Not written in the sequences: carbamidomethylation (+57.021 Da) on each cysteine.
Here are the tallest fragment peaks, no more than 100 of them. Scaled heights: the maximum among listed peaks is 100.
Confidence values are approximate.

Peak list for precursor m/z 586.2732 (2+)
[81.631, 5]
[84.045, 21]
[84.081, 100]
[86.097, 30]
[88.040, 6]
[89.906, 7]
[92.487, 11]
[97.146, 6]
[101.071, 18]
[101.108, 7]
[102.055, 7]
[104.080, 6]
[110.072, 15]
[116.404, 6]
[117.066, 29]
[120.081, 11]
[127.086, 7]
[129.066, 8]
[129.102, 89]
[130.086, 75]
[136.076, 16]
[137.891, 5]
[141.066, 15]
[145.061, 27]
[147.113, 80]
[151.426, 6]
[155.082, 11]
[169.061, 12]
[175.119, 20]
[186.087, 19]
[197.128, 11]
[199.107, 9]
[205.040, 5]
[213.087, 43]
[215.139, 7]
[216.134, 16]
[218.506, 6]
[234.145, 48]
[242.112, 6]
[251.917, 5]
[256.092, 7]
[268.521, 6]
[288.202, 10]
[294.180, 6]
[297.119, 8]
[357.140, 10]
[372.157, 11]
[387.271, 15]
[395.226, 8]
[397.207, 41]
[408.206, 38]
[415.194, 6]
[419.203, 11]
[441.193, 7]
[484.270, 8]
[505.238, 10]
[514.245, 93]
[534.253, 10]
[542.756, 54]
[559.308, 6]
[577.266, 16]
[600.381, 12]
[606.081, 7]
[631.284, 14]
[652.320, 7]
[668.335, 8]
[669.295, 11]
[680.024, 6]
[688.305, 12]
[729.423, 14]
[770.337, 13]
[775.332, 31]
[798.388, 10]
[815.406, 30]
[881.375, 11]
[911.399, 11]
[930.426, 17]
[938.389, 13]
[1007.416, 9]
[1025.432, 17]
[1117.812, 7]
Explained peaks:
- 84.08: Imm-K-NH3
- 88.04: Imm-D
- 101.11: Imm-K
- 117.07: a2
- 120.08: Imm-F
- 127.09: internal GP-CO
- 129.10: y1-H2O
- 130.09: y1-NH3
- 136.08: Imm-Y
- 145.06: b2
- 147.11: y1
- 155.08: internal GP
- 213.09: internal PD
- 216.13: y2-H2O
- 234.15: y2
- 242.11: b3
- 357.14: b4
- 397.21: y3
- 408.21: y6++
- 419.20: internal DFR
- 505.24: y8-H2O++
- 514.25: y8++
- 542.76: y9++
- 577.27: p-H2O++
- 631.28: internal PDFRD
- 668.34: y5
- 775.33: b7
- 815.41: y6
- 930.43: y7
- 938.39: b8
- 1007.42: b9-H2O
- 1025.43: b9
Possible peptides:
#1 SGPDFRDYSK [99%]
Mods: none
Calculated monoisotopic mass: 1170.5306 Da
Mass error: +1.1 ppm
Matched intensity: 67%
Backbone bonds with an ion: 8 of 9
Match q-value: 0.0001
Source protein: Keratin 18a, tandem duplicate 1 (LOC115585319, A0A671U6B7)
Protein positions: 120-129
Species: Sparus aurata
Measured neutral mass: 1170.532 Da
Order not fixed by the main ion series: R6-D7

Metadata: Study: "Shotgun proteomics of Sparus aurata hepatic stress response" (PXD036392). The specimen is from Sparus aurata. Experimental condition: material: liver; trial: overcrowding; time: 54 days. Digest: trypsin. Data acquired on Q Exactive.